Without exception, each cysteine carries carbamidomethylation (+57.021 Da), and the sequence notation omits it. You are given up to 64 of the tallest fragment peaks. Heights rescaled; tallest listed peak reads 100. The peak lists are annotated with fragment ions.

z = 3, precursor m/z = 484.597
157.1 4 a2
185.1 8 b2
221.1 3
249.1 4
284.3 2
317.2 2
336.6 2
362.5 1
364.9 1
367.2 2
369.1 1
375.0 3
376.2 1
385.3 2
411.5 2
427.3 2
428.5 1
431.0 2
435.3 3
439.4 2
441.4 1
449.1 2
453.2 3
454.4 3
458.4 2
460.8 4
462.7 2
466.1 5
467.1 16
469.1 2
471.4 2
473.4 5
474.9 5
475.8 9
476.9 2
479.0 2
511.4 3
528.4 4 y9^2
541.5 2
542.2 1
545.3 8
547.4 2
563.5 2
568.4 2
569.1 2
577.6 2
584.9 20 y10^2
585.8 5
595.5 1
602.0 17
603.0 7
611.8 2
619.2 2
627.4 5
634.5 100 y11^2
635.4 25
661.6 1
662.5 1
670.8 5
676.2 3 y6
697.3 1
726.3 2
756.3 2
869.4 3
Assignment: ALVIHELEDDLGK
How sure: near certain
Modifications: none; Matched intensity: 40%; Bond coverage: 4 of 12; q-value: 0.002; Protein match: Superoxide dismutase [Cu-Zn] (KP509_13G089500, A0A8T2THV0); Location: 173-185; Observed mass: 1450.769 Da

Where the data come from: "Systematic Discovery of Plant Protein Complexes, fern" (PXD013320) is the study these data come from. Organism of origin: Ceratopteris richardii. Native protein complexes of fern (Ceratopteris richardii) frond extract were separated by size exclusion chromatography to profile co-fractionating proteins. Runs are consecutive fractions of a single separation, with no treatment comparison. Enzymatic digestion was performed using trypsin. Run on Orbitrap Fusion. Expect fragment mass errors of up to 0.5 m/z.